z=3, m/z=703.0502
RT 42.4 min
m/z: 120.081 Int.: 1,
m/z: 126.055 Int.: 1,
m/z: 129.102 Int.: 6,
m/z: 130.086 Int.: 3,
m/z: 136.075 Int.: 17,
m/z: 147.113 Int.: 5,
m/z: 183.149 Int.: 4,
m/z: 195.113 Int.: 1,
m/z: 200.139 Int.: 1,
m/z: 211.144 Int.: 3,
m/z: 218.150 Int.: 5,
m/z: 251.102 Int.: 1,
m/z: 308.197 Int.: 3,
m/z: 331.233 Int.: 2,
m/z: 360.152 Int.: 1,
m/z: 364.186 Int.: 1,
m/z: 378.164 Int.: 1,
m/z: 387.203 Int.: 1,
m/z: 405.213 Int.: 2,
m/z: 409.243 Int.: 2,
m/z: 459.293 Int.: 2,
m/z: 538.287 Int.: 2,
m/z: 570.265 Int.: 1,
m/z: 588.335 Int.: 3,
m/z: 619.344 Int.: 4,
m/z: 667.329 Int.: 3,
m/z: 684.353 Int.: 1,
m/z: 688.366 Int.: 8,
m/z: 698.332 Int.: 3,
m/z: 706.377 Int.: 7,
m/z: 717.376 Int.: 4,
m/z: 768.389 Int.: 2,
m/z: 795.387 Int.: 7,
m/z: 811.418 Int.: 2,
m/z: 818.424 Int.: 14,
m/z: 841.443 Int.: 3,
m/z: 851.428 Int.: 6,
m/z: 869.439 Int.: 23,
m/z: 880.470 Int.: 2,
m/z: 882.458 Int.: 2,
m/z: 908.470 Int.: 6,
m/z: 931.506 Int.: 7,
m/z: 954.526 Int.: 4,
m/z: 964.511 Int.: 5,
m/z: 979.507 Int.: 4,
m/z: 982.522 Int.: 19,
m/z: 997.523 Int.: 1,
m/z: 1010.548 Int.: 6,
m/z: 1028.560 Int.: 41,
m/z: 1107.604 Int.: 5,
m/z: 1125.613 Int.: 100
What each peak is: 147.11 y1 | 218.15 y2 | 331.23 y3 | 459.29 y4 | 588.34 y5 | 717.38 y6 | 818.42 y7 | 931.51 y8 | 1028.56 y9 | 1125.61 y10 | 405.21 b3 | 619.34 b5 | 706.38 b6 | 869.44 b7 | 982.52 b8 | 129.10 y1-H2O | 130.09 y1-NH3 | 200.14 y2-H2O | 1010.55 y9-H2O | 1107.60 y10-H2O | 387.20 b3-H2O | 688.37 b6-H2O | 851.43 b7-H2O | 964.51 b8-H2O | 841.44 a7 | 954.53 a8 | 183.15 int LP-CO | 195.11 int PP | 211.14 int LP | 251.10 int SY | 308.20 int LPP | 360.15 int FET-H2O | 364.19 int LSY | 378.16 int FET | 409.24 int PPLT | 538.29 int PPLTE | 667.33 int PPLTEE | 698.33 int PLTEEQ | 120.08 imm. F | 136.08 imm. Y
Candidate: KFETLSYLPPLTEEQLAK
Est. probability: 99%
PTMs: none | Formula: C98H155N21O30 | Calculated mass: 2106.1249 Da | Error: +1.8 ppm | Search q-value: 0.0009 | Stretches of unproven order: K1-E3, T4-L5

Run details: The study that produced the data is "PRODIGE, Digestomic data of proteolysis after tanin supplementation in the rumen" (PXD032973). The sample under study is from Medicago x varia. The digest was prepared with trypsin.